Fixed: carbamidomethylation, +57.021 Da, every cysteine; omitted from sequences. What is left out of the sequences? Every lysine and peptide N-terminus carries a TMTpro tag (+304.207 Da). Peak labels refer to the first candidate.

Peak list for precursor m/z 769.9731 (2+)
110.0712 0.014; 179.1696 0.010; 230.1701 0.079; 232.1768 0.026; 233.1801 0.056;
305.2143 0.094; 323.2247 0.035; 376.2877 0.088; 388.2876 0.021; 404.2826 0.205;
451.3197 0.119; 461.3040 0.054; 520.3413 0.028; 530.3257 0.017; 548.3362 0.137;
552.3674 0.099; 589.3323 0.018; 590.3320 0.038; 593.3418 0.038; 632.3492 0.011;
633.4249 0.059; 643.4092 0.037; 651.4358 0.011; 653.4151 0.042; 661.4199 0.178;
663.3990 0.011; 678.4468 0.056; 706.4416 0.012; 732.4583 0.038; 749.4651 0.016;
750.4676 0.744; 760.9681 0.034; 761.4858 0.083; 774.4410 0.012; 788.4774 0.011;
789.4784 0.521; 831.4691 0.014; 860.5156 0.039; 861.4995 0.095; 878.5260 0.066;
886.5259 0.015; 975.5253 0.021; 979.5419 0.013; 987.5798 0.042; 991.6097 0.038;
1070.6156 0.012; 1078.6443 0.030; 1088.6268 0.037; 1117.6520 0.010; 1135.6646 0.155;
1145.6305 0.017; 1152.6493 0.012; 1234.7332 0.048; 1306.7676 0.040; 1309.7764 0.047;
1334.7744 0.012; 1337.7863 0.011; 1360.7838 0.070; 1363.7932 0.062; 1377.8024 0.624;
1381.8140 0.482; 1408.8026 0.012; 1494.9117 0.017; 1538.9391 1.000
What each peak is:
ion	m/z
y1 +K	451.32
y2 +T	552.37
y3 +T	653.42
y4 +P	750.47
y5 +Q	878.53
y6 +L	991.61
y7 +S	1078.64
y8 +G	1135.66
b1 +V	404.28
b2 +G	461.30
b3 +S	548.34
b4 +L	661.42
b5 +Q	789.48
b6 +P	886.53
b7 +T	987.58
b8 +T	1088.63
y4-H2O	732.46
y5-H2O	860.52
y5-NH3	861.50
y8-H2O	1117.65
b3-H2O	530.33
b4-H2O	643.41
b8-H2O	1070.62
a1	376.29
a3	520.34
a4	633.42
a5	761.49
parent-H2O++	760.97
parent	1538.94
whole tag	305.21
Sequence: VGSLQPTTK - 99%
Elemental formula: C56[13C]14H121N13[15N]4O20 | Theoretical neutral mass: 1537.9325 Da | Cleavages seen: 8 of 8

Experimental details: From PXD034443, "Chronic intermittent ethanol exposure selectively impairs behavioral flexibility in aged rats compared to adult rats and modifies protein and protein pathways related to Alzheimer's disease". Sample: Rattus norvegicus. The sample: material: hippocampus; time: aged (70 weeks old at start); tmt mix: ethanol gavage and water gavage rats; fraction: 12. Digestion protease: trypsin. Note that the instrument was Q Exactive HF.